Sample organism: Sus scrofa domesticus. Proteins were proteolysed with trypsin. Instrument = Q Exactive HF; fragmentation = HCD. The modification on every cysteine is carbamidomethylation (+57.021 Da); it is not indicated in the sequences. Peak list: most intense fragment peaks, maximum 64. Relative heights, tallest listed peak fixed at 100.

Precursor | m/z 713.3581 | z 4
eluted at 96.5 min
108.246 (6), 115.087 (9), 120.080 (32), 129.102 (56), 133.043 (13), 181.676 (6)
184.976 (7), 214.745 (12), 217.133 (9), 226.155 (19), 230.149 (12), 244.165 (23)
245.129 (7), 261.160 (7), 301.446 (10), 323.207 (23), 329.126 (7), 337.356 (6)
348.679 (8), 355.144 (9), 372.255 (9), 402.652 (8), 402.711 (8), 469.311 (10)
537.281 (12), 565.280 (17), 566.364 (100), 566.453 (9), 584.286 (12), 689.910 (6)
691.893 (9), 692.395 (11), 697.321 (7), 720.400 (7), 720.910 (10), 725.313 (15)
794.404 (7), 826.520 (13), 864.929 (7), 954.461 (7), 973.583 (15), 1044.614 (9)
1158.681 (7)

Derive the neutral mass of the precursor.
It is 2849.403 Da, since (m/z − 1.00728) × 4 gives that value.

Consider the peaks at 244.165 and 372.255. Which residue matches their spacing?
Peak-to-peak difference 128.090; matches lysine (K), residue mass 128.095.

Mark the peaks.
y2+ at 244.17, y3+ at 372.26, y4+ at 469.31, y5+ at 566.36, y7+ at 826.52, y8+ at 973.58, y9+ at 1044.61, y13++ at 691.89, y14++ at 720.40, y16++ at 864.93, b2+ at 230.15, b5+ at 584.29, b8+ at 954.46, y1-H2O+ at 129.10, y2-H2O+ at 226.16, int(FP-CO) at 217.13, int(FP) at 245.13, int(FI) at 261.16, int(KPP) at 323.21, int(CPA) at 329.13, int(PPC) at 355.14, int(PPCPI) at 565.28, int(PPCPIC) at 725.31, immonium F at 120.08, immonium C(cam) at 133.04, y13++ isotope at 692.40

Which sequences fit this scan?
1. TKPPCPICPACEGPGPSAFIFPPKPK, probability 99%